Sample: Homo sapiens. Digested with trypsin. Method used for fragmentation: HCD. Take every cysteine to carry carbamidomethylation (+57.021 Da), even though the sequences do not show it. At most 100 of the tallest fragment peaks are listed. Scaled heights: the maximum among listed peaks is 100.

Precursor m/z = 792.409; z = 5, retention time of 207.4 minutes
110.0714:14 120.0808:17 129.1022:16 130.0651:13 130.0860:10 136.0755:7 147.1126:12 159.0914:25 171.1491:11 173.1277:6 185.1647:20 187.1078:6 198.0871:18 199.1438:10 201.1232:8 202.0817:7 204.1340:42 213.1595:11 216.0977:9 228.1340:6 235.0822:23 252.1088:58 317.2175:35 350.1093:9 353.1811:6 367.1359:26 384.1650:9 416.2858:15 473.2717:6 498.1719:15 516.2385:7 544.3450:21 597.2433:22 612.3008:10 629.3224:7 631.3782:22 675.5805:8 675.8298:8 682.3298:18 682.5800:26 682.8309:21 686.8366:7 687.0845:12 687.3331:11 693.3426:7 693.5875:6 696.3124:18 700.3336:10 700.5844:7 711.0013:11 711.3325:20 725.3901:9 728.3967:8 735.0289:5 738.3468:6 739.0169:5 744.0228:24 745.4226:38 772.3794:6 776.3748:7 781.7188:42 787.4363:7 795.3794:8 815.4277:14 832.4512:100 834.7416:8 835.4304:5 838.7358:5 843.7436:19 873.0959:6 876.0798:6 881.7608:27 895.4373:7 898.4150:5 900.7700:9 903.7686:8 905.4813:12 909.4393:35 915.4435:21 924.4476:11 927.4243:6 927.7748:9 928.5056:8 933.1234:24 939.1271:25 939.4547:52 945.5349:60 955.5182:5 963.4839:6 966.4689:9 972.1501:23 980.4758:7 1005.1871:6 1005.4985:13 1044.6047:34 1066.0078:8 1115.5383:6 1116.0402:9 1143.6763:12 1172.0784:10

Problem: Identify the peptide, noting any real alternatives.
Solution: {"NHDMVVVSPILERDSEHGDVLWNTAVVISNSGAVLGK": 0.99}

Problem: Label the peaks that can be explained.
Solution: Imm-H = 110.0714; y1-H2O = 129.1022; y1-NH3 = 130.0860; y1 = 147.1126; Imm-W = 159.0914; internal VV-CO = 171.1491; internal IS-CO = 173.1277; internal VL-CO = 185.1647; y2-NH3 = 187.1078; internal NT-H2O = 198.0871; internal VV = 199.1438; internal IS = 201.1232; internal SN = 202.0817; y2 = 204.1340; internal VL = 213.1595; internal NT = 216.0977; internal GAV = 228.1340; b2-NH3 = 235.0822; b2 = 252.1088; y3 = 317.2175; b3-NH3 = 350.1093; b3 = 367.1359; y4 = 416.2858; y10^2+ = 473.2717; b4 = 498.1719; y6 = 544.3450; b5 = 597.2433; y7 = 631.3782; b6 = 696.3124; b19^3+ = 711.0013; b19^3+ 13C = 711.3325; y8-NH3 = 728.3967; b20^3+ = 744.0228; y8 = 745.4226; b21^3+ = 781.7188; b7 = 795.3794; y9-NH3 = 815.4277; y9 = 832.4512; b22^3+ = 843.7436; b23^3+ = 881.7608; b24^3+ = 915.4435; y10-NH3 = 928.5056; b25^3+ = 939.1271; b25^3+ 13C = 939.4547; y10 = 945.5349; b26^3+ = 972.1501; y11 = 1044.6047; b19^2+ = 1066.0078; b20^2+ = 1115.5383; b20^2+ 13C = 1116.0402; y12 = 1143.6763; b21^2+ = 1172.0784

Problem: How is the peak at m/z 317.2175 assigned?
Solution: That's y3 at m/z 317.2175, in other words the last 3 residues (LGK), charge 1+.

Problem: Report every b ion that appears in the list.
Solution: b2, b3, b4, b5, b6, b7, b19, b20, b21, b22, b23, b24, b25 and b26.

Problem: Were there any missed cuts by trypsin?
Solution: The peptide has 1, after R13.

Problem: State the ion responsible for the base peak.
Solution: m/z 832.4512 = y9; the last 9 residues (SNSGAVLGK), charge 1+.